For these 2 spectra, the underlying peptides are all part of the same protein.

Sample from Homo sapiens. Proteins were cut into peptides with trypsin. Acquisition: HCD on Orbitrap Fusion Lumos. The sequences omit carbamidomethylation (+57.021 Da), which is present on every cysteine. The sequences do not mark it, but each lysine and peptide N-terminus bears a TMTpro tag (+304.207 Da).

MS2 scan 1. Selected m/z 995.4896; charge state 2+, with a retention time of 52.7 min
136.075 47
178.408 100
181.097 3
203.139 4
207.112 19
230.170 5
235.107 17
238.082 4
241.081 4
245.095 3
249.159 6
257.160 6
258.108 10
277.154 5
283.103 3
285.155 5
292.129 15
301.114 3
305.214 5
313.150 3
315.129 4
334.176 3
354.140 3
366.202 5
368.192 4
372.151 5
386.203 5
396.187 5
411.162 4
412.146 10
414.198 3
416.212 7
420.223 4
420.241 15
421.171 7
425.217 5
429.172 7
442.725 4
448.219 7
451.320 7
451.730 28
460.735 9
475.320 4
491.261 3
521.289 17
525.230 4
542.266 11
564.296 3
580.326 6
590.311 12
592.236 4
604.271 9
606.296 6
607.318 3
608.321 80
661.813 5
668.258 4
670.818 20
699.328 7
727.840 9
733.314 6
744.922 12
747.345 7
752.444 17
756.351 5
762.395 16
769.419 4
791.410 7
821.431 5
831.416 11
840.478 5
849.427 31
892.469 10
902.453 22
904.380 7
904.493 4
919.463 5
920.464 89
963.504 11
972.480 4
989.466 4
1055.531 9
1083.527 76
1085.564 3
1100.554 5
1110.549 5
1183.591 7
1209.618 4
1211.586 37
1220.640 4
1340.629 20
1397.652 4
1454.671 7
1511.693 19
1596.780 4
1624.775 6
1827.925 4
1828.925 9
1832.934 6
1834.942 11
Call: DTSPGSAYQEGGGLYAL
Assignment confidence: 99%
Not ruled out: none close
What each peak is:
- b7, 920.464
- b3, 608.321
- b8, 1083.527
- Imm-Y, 136.075
- b9, 1211.586
- b6, 849.427
- b7-H2O, 902.453
- b10, 1340.629
- internal-AY-CO, 207.112
- b13, 1511.693
- internal-AY, 235.107
- b2, 521.289
- b5, 762.395
- b1, 420.241
- internal-YQ, 292.129
- b3-H2O, 590.311
- b6-H2O, 831.416
- internal-QE, 258.108
- a7, 892.469
- a8, 1055.531
- internal-PGSAYQ, 604.271
- a9, 1183.591
- b12, 1454.671
- internal-YQE, 421.171
- b14, 1624.775
- a3, 580.326
- internal-LY-CO, 249.159
- internal-GGGL, 285.155
- internal-QEGG, 372.151
- internal-LY, 277.154
- whole tag, 305.214
- a6, 821.431
- y3, 366.202
- b11, 1397.652
- internal-QEG, 315.129
- a14, 1596.780
- y2, 203.139
- internal-EGGG, 301.114
- internal-PGSA, 313.150
- internal-GLY, 334.176

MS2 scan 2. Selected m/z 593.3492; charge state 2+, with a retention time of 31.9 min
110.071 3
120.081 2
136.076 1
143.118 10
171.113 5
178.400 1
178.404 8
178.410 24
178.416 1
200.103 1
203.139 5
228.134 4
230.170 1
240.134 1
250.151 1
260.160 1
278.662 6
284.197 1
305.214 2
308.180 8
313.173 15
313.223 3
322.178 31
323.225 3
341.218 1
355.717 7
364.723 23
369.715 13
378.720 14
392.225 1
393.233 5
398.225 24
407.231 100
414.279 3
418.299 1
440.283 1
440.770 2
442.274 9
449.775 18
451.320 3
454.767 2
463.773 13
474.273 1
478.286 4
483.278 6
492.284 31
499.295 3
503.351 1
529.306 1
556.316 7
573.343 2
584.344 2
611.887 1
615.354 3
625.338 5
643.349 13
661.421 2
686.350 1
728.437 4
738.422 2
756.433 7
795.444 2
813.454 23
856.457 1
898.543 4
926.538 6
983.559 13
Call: HGGSLGLGLA
Assignment confidence: 99%
Not ruled out: none close
What each peak is:
- b6²⁺, 407.231
- b8²⁺, 492.284
- b6-H2O²⁺, 398.225
- b6, 813.454
- b5²⁺, 378.720
- b8, 983.559
- b5-H2O²⁺, 369.715
- b7²⁺, 463.773
- b4, 643.349
- internal-LG-CO, 143.118
- b1, 442.274
- b3, 556.316
- b5, 756.433
- b8-H2O²⁺, 483.278
- b7, 926.538
- internal-LG, 171.113
- y2, 203.139
- b4-H2O, 625.338
- a7, 898.543
- a5, 728.437
- internal-GLG, 228.134
- Imm-H, 110.071
- a4, 615.354
- a1, 414.279
- b2, 499.295
- b5-H2O, 738.422
- b6-H2O, 795.444
- b7-H2O²⁺, 454.767
- whole tag, 305.214
- precursor-H2O²⁺, 584.344
- y3, 260.160
- internal-LGLG, 341.218
- internal-LGL, 284.197

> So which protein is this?
26S proteasome non-ATPase regulatory subunit 1 (PSMD1, Q99460).

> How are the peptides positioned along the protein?
DTSPGSAYQEGGGLYAL (430-446), HGGSLGLGLA (475-484).

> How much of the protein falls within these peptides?
Coverage: 27 of 953 residues, 3%.